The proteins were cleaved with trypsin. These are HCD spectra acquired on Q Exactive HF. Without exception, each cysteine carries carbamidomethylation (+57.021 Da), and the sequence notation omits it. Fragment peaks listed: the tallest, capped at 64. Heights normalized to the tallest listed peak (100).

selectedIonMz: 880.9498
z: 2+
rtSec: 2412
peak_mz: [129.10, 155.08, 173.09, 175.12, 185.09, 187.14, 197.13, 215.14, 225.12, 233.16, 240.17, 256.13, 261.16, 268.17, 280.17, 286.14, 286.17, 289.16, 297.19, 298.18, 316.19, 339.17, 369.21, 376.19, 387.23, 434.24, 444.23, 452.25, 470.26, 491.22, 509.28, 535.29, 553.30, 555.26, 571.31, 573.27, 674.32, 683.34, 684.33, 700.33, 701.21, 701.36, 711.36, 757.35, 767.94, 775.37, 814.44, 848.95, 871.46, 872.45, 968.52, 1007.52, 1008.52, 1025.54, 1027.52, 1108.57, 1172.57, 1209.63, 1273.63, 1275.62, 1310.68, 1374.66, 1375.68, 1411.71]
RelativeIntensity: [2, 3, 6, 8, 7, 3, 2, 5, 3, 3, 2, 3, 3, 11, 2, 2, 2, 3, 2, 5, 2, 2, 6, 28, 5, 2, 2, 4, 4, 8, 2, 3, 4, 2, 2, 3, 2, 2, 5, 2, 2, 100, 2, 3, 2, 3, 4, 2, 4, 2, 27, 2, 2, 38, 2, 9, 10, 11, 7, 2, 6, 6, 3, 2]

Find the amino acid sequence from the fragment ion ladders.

In neutral form, the 2+ precursor at m/z 880.9498 has a mass of 1759.885 Da.

y-ion ladder, read starting at the C-terminus, from H2O plus a proton (19.018):
y1 175.12: +156.10 = R
y2 289.16: +114.04 = N
y3 376.19: +87.03 = S
y4 491.22: +115.03 = D
y6 701.36: +210.14 = possibly L/I + P
y7 814.44: +113.08 = L/I
y8 871.46: +57.02 = G
y9 968.52: +97.06 = P
y10 1025.54: +57.02 = G
y11 1172.57: +147.03 = M(+15.99)
y12 1273.63: +101.06 = T
y13 1374.66: +101.03 = T
Between the last y ion and the whole peptide (MH+): 386.23 = residues not identified by this step

The b ions, taken from the N-terminus, build up from a proton (1.007):
b2 173.09: +172.08 = possibly A + T
b3 286.17: +113.08 = L/I
b4 387.23: +101.06 = T

The steps fix <172.08>LTTTM(ox)GPGL<210.14>DSNR, where a mass stands for residues that they leave open. Read L as L or I.

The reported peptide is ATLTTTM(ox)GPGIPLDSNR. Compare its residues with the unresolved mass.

172.08 = AT (calculated 172.085)
210.14 = PL (calculated 210.137)
Its calculated mass is 1759.877 Da, and the precursor gives 1759.885.

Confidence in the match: firm, 99%
Peak assignments:
* 155.08 = b2-H2O+
* 173.09 = b2+
* 175.12 = y1+
* 187.14 = int. TL-CO
* 197.13 = int. TL-H2O
* 215.14 = int. TL
* 268.17 = b3-H2O+
* 286.17 = b3+
* 289.16 = y2+
* 298.18 = int. TLT-H2O
* 316.19 = int. TLT
* 369.21 = b4-H2O+
* 376.19 = y3+
* 387.23 = b4+
* 470.26 = b5-H2O+
* 491.22 = y4+
* 571.31 = b6-H2O+
* 683.34 = y6-H2O+
* 684.33 = y6-NH3+
* 701.36 = y6+
* 775.37 = b8-H2O+
* 814.44 = y7+
* 848.95 = prec-CH4SO++
* 871.46 = y8+
* 968.52 = y9+
* 1007.52 = y10-H2O+
* 1008.52 = y10-H2O+ M+1
* 1025.54 = y10+
* 1108.57 = y11-CH4SO+
* 1172.57 = y11+
* 1209.63 = y12-CH4SO+
* 1273.63 = y12+
* 1310.68 = y13-CH4SO+
* 1374.66 = y13+